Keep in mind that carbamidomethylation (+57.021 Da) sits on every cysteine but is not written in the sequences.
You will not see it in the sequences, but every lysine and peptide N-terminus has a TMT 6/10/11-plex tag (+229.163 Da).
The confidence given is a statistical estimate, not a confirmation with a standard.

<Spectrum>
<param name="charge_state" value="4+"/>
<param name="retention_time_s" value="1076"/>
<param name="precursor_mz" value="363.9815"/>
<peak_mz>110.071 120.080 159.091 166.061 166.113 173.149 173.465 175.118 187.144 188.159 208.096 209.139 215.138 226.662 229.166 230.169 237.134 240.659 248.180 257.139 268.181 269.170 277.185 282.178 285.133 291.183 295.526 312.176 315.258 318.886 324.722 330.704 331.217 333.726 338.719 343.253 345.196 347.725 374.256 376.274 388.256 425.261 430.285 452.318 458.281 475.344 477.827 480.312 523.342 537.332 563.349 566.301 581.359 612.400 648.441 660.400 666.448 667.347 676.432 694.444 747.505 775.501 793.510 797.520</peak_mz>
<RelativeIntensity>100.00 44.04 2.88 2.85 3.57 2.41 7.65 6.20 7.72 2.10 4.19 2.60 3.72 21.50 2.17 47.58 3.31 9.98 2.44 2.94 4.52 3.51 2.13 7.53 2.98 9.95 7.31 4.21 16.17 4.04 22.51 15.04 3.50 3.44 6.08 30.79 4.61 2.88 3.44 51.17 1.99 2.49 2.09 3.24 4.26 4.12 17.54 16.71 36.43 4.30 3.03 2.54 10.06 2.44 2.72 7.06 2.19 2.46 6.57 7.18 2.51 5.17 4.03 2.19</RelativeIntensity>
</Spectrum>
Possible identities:
1. LHTLVHFK (prob. 99%)
Calculated mass: 1451.9018 Da; Explained intensity: 73%; Bond coverage: 7 of 7; Species: Chaetomium thermophilum; Measured neutral mass: 1451.897 Da; Residues whose order the peaks leave open: none
Identified fragments:
- 110.071: H immonium
- 120.080: F immonium
- 187.144: int(TL-CO)
- 209.139: int(VH-CO)
- 215.138: int(TL)
- 230.169: intact tag
- 237.134: int(VH)
- 240.659: b2++
- 257.139: int(HF-CO)
- 282.178: b3-H2O++
- 285.133: int(HF)
- 291.183: b3++
- 315.258: a1
- 330.704: y3++
- 338.719: b4-H2O++
- 343.253: b1
- 347.725: b4++
- 376.274: y1
- 388.256: b5-H2O++
- 452.318: a2
- 480.312: b2
- 523.342: y2
- 563.349: b3-H2O
- 581.359: b3
- 660.400: y3
- 666.448: a4
- 676.432: b4-H2O
- 694.444: b4
- 775.501: b5-H2O
- 793.510: b5

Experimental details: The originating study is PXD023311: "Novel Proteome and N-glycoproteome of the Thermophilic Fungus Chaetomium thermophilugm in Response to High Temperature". The sample originates from Thermochaetoides thermophila. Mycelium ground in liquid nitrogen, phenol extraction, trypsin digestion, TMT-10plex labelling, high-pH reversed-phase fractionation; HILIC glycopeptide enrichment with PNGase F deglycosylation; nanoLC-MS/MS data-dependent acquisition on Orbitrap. Sample conditions: strain: CGMCC 3.17990; material: mycelium; medium: CCM medium; time: 3 days growth; temperature: 30, 50 and 55 °C mixed in one TMT set; fraction: 17. Proteins were proteolysed with trypsin. Peptides were fragmented with HCD and the spectra were recorded on Q Exactive Plus.